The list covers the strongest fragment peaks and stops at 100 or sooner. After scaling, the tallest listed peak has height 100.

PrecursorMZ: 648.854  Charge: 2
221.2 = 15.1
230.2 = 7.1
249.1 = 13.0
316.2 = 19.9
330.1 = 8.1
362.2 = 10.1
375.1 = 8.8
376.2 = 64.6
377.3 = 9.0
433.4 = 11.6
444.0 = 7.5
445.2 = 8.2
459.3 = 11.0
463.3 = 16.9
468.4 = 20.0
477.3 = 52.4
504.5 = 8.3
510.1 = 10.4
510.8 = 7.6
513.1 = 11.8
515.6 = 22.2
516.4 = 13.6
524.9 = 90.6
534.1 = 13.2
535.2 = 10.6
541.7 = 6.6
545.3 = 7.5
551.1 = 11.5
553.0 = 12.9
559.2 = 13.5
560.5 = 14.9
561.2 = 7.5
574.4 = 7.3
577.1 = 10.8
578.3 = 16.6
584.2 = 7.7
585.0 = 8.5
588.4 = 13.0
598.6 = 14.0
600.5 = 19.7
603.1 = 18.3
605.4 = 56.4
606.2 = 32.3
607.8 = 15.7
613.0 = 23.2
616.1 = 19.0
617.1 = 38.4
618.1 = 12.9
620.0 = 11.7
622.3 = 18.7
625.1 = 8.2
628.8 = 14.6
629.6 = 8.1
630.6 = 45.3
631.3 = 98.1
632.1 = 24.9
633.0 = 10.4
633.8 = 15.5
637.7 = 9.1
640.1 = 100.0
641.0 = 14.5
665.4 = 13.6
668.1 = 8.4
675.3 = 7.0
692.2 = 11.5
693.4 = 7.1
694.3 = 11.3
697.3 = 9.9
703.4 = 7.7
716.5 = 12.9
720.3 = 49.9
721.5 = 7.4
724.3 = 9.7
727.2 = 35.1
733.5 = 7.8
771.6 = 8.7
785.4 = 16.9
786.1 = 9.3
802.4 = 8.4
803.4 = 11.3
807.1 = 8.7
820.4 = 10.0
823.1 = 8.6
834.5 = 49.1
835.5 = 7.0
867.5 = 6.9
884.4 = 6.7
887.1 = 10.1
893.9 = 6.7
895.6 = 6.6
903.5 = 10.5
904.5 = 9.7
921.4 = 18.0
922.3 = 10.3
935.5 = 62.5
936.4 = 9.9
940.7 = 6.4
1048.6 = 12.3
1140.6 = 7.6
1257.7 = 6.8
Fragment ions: 376.2 (y1), 477.3 (y2), 605.4 (y3), 720.3 (y4), 834.5 (y5), 935.5 (y6), 468.4 (y6++), 1048.6 (y7), 524.9 (y7++), 249.1 (b2), 362.2 (b3), 463.3 (b4), 692.2 (b6), 820.4 (b7), 921.4 (b8), 703.4 (y4-NH3), 445.2 (b4-H2O), 559.2 (b5-H2O), 675.3 (b6-NH3), 802.4 (b7-H2O), 803.4 (b7-NH3), 221.2 (a2), 459.3 (y2-H2O or y6-H2O++), 640.1 (prec-H2O++), 377.3 (y1 isotope), 721.5 (y4 isotope), 835.5 (y5 isotope), 922.3 (b8 isotope), 936.4 (y6 isotope)
Shortlist:
1) TFLTNDQTK(tmt) - almost certain
Modifications: a TMT 6/10/11-plex tag on K9 | Calculated mass: 1295.6924 Da | Bond coverage: 7 of 8

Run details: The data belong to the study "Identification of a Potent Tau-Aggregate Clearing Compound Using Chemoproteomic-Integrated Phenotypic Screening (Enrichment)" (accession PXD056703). The sample derives from Homo sapiens. The sample: strain: SH-SY5Y; material: cell lysate; extract: streptavidin enrichment of probe-labelled proteins. The peptides result from digestion with trypsin. Precursors were fragmented using CID; instrument: Orbitrap Fusion Lumos. Fragment masses are of low resolution, good to about 0.5 m/z.